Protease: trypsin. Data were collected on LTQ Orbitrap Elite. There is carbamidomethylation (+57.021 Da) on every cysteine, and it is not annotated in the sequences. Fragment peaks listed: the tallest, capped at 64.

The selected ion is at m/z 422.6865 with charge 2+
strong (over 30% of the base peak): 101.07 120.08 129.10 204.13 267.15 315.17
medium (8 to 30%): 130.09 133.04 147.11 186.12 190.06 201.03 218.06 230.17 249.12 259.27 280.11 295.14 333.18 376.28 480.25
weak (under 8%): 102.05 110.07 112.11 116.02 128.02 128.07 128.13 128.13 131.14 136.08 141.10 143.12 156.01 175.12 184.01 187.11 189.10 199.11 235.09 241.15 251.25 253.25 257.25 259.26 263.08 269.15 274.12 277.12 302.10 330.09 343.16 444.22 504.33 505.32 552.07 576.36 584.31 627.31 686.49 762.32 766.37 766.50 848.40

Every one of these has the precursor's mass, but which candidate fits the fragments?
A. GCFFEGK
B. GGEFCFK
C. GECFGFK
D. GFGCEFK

Result: A, GCFFEGK. Matched b and y ions: 6 for A, 1 for B, 1 for C and 1 for D.

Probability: 0.98
Fragment assignments:
immonium E 102.05
immonium F 120.08
y1-H2O 129.10
y1-NH3 130.09
immonium C(cam) 133.04
y1 147.11
y2-H2O 186.12
y2-NH3 187.11
a2 190.06
y2 204.13
b2 218.06
int(FE-CO) 249.12
int(FF-CO) 267.15
int(FE) 277.12
int(FF) 295.14
y3-H2O 315.17
y3 333.18
y4 480.25
y5 627.31